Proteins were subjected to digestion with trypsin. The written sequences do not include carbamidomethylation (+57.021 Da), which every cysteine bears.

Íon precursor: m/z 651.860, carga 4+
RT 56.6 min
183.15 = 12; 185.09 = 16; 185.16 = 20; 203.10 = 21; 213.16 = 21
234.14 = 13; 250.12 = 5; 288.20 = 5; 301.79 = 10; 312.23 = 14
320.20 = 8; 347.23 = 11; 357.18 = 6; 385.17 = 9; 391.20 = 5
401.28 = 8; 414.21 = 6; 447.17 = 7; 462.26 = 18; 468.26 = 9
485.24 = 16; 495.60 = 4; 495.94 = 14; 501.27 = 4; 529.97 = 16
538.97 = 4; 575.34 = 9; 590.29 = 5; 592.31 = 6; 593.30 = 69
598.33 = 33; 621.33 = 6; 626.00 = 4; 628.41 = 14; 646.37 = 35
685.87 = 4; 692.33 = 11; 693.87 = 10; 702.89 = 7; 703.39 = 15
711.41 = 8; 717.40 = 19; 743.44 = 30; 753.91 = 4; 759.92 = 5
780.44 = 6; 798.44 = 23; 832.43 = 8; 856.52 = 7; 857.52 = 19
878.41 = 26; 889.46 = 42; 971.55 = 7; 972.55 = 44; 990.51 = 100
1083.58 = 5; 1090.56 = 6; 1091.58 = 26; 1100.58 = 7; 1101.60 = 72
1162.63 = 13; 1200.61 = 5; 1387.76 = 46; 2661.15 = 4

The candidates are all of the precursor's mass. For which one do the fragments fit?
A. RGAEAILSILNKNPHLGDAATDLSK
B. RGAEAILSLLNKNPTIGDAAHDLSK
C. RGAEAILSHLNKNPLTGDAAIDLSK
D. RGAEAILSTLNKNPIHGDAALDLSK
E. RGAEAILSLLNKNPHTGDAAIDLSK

C fits best.

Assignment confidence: 0.99
Assignments: 234.14 (y2), 347.23 (y3), 414.21 (b4), 462.26 (y4), 468.26 (b9^2), 485.24 (b5), 501.27 (b14^3), 538.97 (b15^3), 575.34 (y5), 592.31 (y12-17^2), 598.33 (b6), 646.37 (y6), 693.87 (b13-18^2), 702.89 (b13^2), 711.41 (b7), 717.40 (y7), 780.44 (b8-18), 798.44 (b8), 832.43 (y8), 889.46 (y9), 990.51 (y10), 1162.63 (b11), 1387.76 (b13-17)